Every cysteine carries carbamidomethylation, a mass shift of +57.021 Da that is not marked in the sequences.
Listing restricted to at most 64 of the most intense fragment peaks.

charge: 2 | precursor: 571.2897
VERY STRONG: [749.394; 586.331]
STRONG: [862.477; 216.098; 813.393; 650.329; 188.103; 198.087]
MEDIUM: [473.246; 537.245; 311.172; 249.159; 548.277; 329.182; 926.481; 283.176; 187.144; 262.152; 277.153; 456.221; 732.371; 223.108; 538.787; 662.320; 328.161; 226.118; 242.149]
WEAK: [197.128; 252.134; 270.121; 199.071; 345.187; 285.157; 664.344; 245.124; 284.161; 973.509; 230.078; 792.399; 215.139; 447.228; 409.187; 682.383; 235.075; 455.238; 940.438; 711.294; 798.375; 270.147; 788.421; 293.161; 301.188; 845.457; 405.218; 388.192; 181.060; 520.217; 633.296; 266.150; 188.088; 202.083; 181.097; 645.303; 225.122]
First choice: NTLYLQM(ox)SR [0.99]
Intensity explained: 69%
Cleavages seen: 6 of 8
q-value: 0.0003
Residues whose order the peaks leave open: N1-T2, S8-R9
Annotation:
y2 262.15
y3 409.19
y4 537.25
y5 650.33
y6 813.39
y7 926.48
b2 216.10
b3 329.18
y2-NH3 245.12
y3-CH4SO 345.19
y4-CH4SO 473.25
y4-NH3 520.22
y5-CH4SO 586.33
y6-CH4SO 749.39
y7-CH4SO 862.48
b2-H2O 198.09
b2-NH3 199.07
b3-H2O 311.17
a2 188.10
a3 301.19

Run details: The proteins were cleaved with trypsin. Run on Q Exactive, fragmented with HCD.